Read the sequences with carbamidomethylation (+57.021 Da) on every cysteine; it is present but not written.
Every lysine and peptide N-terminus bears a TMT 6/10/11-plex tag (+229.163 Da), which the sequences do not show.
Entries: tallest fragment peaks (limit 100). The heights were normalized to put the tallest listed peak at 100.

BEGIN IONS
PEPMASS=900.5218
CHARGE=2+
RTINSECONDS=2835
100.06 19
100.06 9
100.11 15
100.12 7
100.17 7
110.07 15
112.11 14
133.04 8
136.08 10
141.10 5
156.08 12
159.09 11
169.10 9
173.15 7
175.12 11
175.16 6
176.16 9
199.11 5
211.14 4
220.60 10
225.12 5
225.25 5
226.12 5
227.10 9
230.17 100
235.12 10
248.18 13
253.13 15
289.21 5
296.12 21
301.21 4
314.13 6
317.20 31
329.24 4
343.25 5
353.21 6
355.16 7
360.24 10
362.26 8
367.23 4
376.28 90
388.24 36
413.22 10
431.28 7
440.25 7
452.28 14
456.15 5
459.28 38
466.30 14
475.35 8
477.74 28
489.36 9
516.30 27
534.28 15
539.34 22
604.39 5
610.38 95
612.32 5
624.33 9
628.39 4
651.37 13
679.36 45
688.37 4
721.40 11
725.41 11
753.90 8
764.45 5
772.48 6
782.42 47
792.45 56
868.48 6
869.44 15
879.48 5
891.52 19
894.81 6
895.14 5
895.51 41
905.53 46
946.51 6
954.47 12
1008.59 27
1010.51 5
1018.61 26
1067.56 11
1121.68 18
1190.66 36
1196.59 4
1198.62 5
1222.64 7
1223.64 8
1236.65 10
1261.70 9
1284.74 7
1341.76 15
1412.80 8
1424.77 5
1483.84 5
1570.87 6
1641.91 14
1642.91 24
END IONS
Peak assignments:
| m/z | ion |
|---|---|
| 376.28 | y1 |
| 539.34 | y2 |
| 610.38 | y3 |
| 725.41 | y4 |
| 782.42 | y5 |
| 895.51 | y6 |
| 1008.59 | y7 |
| 1121.68 | y8 |
| 1284.74 | y9 |
| 1341.76 | y10 |
| 1412.80 | y11 |
| 1483.84 | y12 |
| 317.20 | b1 |
| 388.24 | b2 |
| 459.28 | b3 |
| 516.30 | b4 |
| 679.36 | b5 |
| 792.45 | b6 |
| 905.53 | b7 |
| 1018.61 | b8 |
| 1190.66 | b10 |
| 1261.70 | b11 |
| 1424.77 | b12 |
| 289.21 | a1 |
| 360.24 | a2 |
| 431.28 | a3 |
| 651.37 | a5 |
| 764.45 | a6 |
| 891.52 | precursor-H2O++ |
| 136.08 | Imm-Y |
| 230.17 | tag ion |
Peptide candidates: {"SAAGYLILGDAYK": 0.99}
Chemical formula: C78[13C]8H136N16[15N]2O23
Error: +3.1 ppm
Cleavages seen: 12 of 12
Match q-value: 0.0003
Taxon: Oceanidesulfovibrio marinus
Residues whose order the peaks leave open: none

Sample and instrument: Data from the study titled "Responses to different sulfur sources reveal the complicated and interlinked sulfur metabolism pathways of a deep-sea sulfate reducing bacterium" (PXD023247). The sample under study is from Oceanidesulfovibrio marinus. Sample details: run type: fraction series; strain: CS1; material: cells. Protease: trypsin. Recorded with HCD fragmentation (instrument: Q Exactive Plus).